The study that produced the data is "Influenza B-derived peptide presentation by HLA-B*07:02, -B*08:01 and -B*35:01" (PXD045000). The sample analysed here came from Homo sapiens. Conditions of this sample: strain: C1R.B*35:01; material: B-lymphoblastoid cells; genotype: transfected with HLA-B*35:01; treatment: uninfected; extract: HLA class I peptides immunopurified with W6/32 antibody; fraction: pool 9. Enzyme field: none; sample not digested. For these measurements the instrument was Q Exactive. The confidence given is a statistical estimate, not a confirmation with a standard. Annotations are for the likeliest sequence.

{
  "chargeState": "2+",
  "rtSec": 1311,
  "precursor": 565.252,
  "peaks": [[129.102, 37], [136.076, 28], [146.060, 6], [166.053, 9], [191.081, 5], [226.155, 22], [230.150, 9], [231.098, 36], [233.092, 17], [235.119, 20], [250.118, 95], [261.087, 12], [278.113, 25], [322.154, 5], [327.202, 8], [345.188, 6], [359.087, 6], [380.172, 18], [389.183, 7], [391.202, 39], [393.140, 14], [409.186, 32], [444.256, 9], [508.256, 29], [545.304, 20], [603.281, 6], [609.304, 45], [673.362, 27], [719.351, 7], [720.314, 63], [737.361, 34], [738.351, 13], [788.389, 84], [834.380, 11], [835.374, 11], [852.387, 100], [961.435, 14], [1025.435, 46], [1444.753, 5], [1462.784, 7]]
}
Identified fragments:
  166.053 y(1) +M(ox)
  737.361 y(6)
  852.387 y(7) +D
  278.113 b(2) +NY
  393.140 b(3) +D
  720.314 b(6) +VDL
  719.351 y(6)-18
  834.380 y(7)-18
  261.087 b(2)-17
  250.118 a(2)
  136.076 immonium Y
Assignment: NYDVDLPFM(ox) 95%
Modified residues: oxidation on M9
Theoretical neutral mass: 1128.4798 Da
Intensity explained: 40%
Measured neutral mass: 1128.489 Da
Residues the ladder does not order: N1-Y2, V4-L6, P7-F8